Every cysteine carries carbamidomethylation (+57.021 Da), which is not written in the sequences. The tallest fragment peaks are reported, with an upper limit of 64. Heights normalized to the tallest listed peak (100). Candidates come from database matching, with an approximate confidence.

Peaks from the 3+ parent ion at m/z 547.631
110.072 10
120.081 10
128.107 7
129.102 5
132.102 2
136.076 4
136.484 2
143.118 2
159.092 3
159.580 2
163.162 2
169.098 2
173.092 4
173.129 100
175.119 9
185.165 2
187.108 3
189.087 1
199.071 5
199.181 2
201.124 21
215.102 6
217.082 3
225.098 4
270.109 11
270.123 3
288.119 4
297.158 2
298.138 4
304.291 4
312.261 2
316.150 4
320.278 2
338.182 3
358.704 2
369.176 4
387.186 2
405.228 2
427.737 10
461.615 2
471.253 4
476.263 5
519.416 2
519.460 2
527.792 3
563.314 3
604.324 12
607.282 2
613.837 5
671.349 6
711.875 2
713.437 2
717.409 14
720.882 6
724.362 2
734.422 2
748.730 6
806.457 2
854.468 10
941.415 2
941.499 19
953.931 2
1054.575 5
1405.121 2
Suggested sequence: SIVDTALSHLQAMVR - high, 99%
PTMs: none
Elemental formula: C70H121N21O22S
Matched intensity: 77%
Cleavages seen: 12 of 14
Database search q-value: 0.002
Specificity: one end was not made by the enzyme
Interpreted peaks: 110.072 [Imm-H], 173.092 [internal TA], 173.129 [a2], 175.119 [y1], 187.108 [internal VD-CO], 189.087 [internal DT-CO], 199.071 [internal DT-H2O], 201.124 [b2], 215.102 [internal VD], 217.082 [internal DT], 225.098 [internal SH], 270.109 [internal DTA-H2O], 288.119 [internal DTA], 298.138 [internal VDT-H2O], 316.150 [internal VDT], 338.182 [internal LSH], 387.186 [internal VDTA], 405.228 [y3], 427.737 [y7(2+)], 471.253 [y8(2+)], 476.263 [y4], 527.792 [y9(2+)], 563.314 [y10(2+)], 604.324 [y5], 613.837 [y11(2+)], 671.349 [y12(2+)], 711.875 [y13-H2O(2+)], 717.409 [y6], 720.882 [y13(2+)], 854.468 [y7], 941.499 [y8], 1054.575 [y9]

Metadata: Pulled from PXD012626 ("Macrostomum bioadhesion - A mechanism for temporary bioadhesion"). The analysed material came from Macrostomum lignano. Recorded for this sample: strain: DV1. Digestion was done with trypsin. Fragmentation by HCD; spectra measured on Q Exactive.